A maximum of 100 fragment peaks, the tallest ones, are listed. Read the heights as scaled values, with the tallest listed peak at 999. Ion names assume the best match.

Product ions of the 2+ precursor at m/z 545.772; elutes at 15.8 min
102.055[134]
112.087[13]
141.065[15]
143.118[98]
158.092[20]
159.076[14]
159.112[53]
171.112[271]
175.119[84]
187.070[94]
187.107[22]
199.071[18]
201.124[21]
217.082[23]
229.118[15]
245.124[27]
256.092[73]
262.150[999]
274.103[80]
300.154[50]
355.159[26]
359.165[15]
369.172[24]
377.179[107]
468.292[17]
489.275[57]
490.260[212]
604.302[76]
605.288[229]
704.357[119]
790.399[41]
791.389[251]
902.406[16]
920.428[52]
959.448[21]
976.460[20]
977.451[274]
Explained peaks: y2 (262.150), y9 (977.451), b2 (171.112), y7 (791.389), y5 (605.288), y4 (490.260), Imm-E (102.055), y6 (704.357), y3 (377.179), a2 (143.118), GE internal (187.070), y1 (175.119), GES internal (274.103), GES-H2O internal (256.092), SV-CO internal (159.112), y8 (920.428), b3 (300.154), y2-NH3 (245.124), b4-H2O (369.172), ES internal (217.082), SV internal (187.107), DL-CO internal (201.124), y9-H2O (959.448), y1-NH3 (158.092), ES-H2O internal (199.071), y3-H2O (359.165), DL internal (229.118), GE-CO internal (159.076), Imm-R-NH3 (112.087)
Proposed peptide: LGESVDLN[Deamidated]SR
Match probability: 0.99
Formula: C44H75N13O19 | Share of listed intensity explained: 93% | Backbone bonds with an ion: 9 of 9 | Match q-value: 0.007 | Protein: NACHT, LRR and PYD domains-containing protein 3 (Nlrp3, Q8R4B8) | Taxon: Mus musculus | Neutral mass: 1089.529 Da

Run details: The sample originates from Mus musculus. Proteolysis was carried out with trypsin. Which instrument and fragmentation? Q Exactive HF and HCD.